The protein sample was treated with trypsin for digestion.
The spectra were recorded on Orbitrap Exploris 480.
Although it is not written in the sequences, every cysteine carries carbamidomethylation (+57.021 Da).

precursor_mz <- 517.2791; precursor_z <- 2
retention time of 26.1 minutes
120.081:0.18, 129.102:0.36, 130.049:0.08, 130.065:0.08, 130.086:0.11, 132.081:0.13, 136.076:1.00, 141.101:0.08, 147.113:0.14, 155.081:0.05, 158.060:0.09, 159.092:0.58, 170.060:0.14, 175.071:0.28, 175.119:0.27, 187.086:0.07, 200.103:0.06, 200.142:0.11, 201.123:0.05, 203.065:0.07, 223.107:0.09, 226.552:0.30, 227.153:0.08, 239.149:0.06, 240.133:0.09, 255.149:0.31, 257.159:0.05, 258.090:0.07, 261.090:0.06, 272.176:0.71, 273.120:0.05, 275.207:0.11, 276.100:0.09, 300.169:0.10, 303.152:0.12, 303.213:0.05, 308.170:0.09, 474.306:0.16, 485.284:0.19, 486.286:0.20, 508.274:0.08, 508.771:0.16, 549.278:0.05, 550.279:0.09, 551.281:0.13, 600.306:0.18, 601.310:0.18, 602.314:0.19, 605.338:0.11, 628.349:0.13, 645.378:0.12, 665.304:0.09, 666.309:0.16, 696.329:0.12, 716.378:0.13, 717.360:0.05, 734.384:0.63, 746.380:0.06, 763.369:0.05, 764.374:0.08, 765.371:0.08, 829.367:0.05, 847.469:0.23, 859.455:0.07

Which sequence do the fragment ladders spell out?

The neutral mass of the precursor (m/z 517.2791, 2+) is 1032.544 Da.

y-ion series, C-terminus onward, starting at 19.018 (water plus a proton):
y1 147.113: +128.095 = K
y2 275.207: +128.094 = K
y4 474.306: +199.099 = maybe A + Q; order not shown
y5 605.338: +131.032 = M
y6 734.384: +129.046 = E
y7 847.469: +113.085 = L/I
Going from the last y ion to the whole peptide (MH+): 186.08 = W

Result: WLEM[gap 199.099]KK, incomplete where a mass is shown. Mass does not tell L from I, so L stands for either.

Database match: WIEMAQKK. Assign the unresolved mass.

199.099 Da is AQ, whose residues add up to 199.096.
The whole peptide comes to 1032.543 Da, against 1032.544 measured.

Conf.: 0.99
Annotated peaks: 147.113 -> y1, 275.207 -> y2, 474.306 -> y4, 605.338 -> y5, 734.384 -> y6, 847.469 -> y7, 300.169 -> b2, 129.102 -> y1-H2O, 130.086 -> y1-NH3, 716.378 -> y6-H2O, 717.360 -> y6-NH3, 272.176 -> a2, 508.274 -> precursor-H2O^2+, 159.092 -> Imm-W